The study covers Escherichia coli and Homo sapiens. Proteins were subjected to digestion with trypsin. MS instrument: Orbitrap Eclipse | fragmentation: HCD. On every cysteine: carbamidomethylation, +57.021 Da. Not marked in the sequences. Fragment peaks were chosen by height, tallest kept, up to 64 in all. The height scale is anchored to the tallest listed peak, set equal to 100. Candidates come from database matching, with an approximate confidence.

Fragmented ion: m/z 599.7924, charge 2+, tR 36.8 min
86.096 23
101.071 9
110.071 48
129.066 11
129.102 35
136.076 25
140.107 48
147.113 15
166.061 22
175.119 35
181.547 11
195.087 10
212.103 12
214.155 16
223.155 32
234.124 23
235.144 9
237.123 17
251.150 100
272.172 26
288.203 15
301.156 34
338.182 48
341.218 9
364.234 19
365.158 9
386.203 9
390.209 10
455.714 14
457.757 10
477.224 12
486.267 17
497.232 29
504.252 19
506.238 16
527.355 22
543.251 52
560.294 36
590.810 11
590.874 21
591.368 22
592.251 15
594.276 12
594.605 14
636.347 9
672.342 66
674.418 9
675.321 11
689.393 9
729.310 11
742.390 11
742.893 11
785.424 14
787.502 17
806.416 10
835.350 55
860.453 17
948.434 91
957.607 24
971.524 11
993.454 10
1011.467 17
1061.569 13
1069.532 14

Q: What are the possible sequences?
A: {"LHICDHFTR": "very high, 99%"}

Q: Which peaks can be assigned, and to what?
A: 86.096 -> Imm-L/I, 110.071 -> Imm-H, 175.119 -> y1, 223.155 -> a2, 251.150 -> b2, 364.234 -> b3, 543.251 -> y8(2+), 560.294 -> y4, 675.321 -> y5, 835.350 -> y6, 948.434 -> y7

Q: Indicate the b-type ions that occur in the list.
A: b2 and b3.